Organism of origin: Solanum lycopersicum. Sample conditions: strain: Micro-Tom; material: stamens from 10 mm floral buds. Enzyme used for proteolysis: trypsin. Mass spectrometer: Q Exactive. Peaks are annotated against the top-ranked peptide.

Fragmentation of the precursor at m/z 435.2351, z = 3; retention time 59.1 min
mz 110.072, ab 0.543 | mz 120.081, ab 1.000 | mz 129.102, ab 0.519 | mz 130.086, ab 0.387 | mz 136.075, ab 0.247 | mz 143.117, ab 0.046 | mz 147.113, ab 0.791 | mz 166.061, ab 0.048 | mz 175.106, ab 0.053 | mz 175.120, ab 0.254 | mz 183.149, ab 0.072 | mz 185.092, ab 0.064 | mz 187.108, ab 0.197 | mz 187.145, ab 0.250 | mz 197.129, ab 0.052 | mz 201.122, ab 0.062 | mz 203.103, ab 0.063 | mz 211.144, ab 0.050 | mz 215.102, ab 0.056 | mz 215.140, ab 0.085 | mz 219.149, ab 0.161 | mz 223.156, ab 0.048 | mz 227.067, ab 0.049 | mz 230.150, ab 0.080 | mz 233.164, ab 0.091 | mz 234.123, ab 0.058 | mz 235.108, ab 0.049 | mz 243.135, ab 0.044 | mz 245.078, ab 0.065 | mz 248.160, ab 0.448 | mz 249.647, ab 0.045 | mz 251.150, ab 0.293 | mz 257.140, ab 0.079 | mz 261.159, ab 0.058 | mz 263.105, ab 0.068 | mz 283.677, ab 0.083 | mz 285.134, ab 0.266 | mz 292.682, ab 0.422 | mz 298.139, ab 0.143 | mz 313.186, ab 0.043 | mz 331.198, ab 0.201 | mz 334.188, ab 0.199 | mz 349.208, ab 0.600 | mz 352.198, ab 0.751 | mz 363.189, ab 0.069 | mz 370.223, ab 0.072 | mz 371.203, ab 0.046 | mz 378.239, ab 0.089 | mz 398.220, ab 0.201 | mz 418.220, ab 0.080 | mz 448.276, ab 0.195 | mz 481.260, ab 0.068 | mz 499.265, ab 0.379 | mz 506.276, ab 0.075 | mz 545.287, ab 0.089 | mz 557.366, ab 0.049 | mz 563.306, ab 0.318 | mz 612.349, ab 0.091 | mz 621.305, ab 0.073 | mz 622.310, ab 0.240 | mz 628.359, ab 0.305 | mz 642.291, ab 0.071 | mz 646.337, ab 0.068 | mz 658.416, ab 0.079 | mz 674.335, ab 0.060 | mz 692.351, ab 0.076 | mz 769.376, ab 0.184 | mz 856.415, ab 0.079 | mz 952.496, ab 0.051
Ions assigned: {"y(1)": 147.113, "y(2)": 248.160, "y(3)": 349.208, "y(3)++": 175.106, "y(4)": 448.276, "y(5)": 563.306, "y(6)": 692.351, "y(8)": 952.496, "y(9)++": 545.287, "b(2)": 215.140, "b(3)": 352.198, "b(4)": 499.265, "b(5)": 612.349, "b(6)++": 371.203, "b(7)": 856.415, "y(1)-H2O": 129.102, "y(1)-NH3": 130.086, "y(2)-H2O": 230.150, "y(3)-H2O": 331.198, "y(6)-H2O": 674.335, "b(2)-H2O": 197.129, "b(3)-H2O": 334.188, "b(4)-H2O": 481.260, "a(2)": 187.145, "int(TT-H2O)": 185.092, "int(DV-CO)": 187.108, "int(VT)": 201.122, "int(TT)": 203.103, "int(DV)": 215.102, "int(LH-CO)": 223.156, "int(ED-H2O)": 227.067, "int(FI-CO)": 233.164, "int(IE)": 243.135, "int(ED)": 245.078, "int(LH)": 251.150, "int(HF-CO)": 257.140, "int(FI)": 261.159, "int(HF)": 285.134, "int(LHF)": 398.220, "imm(H)": 110.072, "imm(F)": 120.081}
Hits:
1. TLHFIEDVTTK (0.99)
Molecular formula: C59H94N14O19; Monoisotopic mass: 1302.6820 Da; Error: +1.2 ppm; Share of listed intensity explained: 74%; Cleavages seen: 9 of 10; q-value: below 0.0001; Protein match: Indole-3-acetic acid-amido synthetase GH3.6 (GH3-15, A0A3Q7J1F6); Taxon: Solanum lycopersicum; Observed mass: 1302.683 Da